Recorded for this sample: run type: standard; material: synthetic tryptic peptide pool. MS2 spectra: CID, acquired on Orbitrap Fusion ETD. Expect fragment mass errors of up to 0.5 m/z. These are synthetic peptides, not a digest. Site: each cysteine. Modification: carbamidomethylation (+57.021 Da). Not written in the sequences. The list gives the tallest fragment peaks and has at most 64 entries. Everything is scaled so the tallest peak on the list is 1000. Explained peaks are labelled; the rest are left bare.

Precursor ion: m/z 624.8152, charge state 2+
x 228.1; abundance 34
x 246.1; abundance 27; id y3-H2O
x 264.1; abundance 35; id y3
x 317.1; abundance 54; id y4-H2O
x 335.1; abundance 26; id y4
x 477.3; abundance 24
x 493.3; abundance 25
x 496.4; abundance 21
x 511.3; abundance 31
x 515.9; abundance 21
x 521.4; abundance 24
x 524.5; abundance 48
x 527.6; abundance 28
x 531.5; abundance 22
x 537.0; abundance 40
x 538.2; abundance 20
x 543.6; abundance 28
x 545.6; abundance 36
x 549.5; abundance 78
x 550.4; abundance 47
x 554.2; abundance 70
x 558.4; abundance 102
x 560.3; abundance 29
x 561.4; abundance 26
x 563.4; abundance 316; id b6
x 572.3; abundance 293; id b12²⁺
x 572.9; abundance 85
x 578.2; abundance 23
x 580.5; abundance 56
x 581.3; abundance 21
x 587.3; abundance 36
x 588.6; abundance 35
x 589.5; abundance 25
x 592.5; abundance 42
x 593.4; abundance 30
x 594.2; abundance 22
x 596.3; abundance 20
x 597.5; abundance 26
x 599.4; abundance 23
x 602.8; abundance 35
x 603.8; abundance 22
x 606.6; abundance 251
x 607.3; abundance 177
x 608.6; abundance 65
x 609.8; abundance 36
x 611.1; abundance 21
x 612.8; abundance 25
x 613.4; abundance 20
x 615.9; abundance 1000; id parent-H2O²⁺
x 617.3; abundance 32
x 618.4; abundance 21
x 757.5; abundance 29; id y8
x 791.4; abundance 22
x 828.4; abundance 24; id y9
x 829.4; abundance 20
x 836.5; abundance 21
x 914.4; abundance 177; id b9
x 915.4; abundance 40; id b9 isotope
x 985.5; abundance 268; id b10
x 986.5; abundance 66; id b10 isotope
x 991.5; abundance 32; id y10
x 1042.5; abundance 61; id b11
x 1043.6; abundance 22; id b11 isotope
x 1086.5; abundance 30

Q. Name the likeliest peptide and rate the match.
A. {"ASVYAAHTLAGTS": "99%"}

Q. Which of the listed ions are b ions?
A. b6, b9, b10, b11 and b12.

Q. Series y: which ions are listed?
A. y3, y4, y8, y9 and y10.

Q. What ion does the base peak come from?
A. At m/z 615.9: parent-H2O²⁺, corresponding to the whole peptide after loss of water.

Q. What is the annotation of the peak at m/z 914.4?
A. At m/z 914.4 the ion is b9, which denotes the first 9 residues (ASVYAAHTL), charge 1+.